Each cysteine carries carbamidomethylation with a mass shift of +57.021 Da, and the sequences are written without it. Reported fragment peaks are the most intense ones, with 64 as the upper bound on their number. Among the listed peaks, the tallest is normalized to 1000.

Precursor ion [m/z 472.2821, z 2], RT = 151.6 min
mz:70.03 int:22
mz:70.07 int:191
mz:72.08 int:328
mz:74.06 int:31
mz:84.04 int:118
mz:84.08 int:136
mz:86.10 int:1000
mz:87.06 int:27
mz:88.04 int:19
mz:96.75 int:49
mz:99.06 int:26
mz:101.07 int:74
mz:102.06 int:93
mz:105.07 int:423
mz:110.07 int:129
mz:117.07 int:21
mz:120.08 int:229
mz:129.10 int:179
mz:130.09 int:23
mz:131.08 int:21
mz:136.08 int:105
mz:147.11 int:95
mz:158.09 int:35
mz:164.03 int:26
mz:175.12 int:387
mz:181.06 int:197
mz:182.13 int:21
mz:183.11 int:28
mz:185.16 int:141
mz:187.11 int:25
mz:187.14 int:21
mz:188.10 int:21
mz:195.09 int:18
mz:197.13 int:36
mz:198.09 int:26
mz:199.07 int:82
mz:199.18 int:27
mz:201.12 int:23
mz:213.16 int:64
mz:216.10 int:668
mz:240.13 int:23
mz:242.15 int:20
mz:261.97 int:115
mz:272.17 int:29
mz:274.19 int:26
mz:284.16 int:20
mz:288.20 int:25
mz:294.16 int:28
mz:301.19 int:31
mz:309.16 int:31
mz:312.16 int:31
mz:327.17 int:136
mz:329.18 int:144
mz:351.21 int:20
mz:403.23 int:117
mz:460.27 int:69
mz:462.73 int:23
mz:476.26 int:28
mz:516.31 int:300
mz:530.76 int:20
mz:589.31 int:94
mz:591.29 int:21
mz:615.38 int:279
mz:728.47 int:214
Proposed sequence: SQLVILDR
Reliability: 99%
Formula: C41H74N12O13
Calculated mass: 942.5498 Da
Mass error: -0.2 ppm
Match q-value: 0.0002
Source protein: Syntaxin-binding protein 1 (TRIADDRAFT_20443, B3RPC7)
Location: 218-225
Measured neutral mass: 942.550 Da
Order taken from the database: S1-Q2, L6-D7
Assigned peaks:
175.12 y1 +R
403.23 y3 +LD
516.31 y4 +I
615.38 y5 +V
728.47 y6 +L
216.10 b2 +SQ
329.18 b3 +L
158.09 y1-17
198.09 b2-18
199.07 b2-17
312.16 b3-17
188.10 a2
301.19 a3
185.16 internal LV-28
213.16 internal LV
242.15 internal QL
72.08 imm V
84.04 imm Q-17
86.10 imm L/I
88.04 imm D
101.07 imm Q

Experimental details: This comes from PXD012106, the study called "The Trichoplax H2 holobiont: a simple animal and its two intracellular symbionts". The sample comes from Trichoplax sp. H2. The sample: material: whole animals. Digestion: trypsin. Spectra were acquired by HCD fragmentation; the instrument was Q Exactive.